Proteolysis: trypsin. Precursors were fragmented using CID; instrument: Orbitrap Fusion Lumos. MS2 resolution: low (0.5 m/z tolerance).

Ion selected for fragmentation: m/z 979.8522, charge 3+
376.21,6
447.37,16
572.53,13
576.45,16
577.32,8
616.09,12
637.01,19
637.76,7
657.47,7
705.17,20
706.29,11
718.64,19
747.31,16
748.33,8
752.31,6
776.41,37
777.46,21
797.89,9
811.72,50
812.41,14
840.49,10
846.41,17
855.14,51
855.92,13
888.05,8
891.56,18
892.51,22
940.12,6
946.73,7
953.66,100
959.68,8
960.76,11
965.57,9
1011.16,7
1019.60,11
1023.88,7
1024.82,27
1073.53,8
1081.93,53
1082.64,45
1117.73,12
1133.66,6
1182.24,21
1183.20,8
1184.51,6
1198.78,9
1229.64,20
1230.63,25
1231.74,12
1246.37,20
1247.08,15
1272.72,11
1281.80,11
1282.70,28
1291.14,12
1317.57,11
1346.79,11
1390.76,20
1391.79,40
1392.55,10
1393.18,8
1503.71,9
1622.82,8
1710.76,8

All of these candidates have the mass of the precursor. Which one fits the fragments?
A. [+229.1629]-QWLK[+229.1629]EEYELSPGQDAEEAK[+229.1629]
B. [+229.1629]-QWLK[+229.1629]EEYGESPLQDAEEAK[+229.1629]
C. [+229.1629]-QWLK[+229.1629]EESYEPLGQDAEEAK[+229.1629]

Answer: B
Matching the b and y ions to the spectrum gives 19 for A, 23 for B and 17 for C.

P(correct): 99%
Interpreted peaks: 953.66 y15-H2O++, 1081.93 b14++, 855.14 b10++, 811.72 b9++, 776.41 y5, 777.46 y5 iso1, 705.17 y4, 1246.37 b17++, 1229.64 y9, 637.01 b6++, 718.64 b7++, 891.56 y6, 846.41 b10-NH3++ or b10-H2O++, 447.37 y2, 747.31 b8++, 576.45 y3, 572.53 b5++, 1291.14 y18++, 1272.72 b6, 1281.80 b18++ or y18-H2O++, 1019.60 y7, 706.29 y4 iso1, 577.32 y3 iso1, 657.47 b3, 1023.88 b13++, 376.21 y1, 752.31 y12++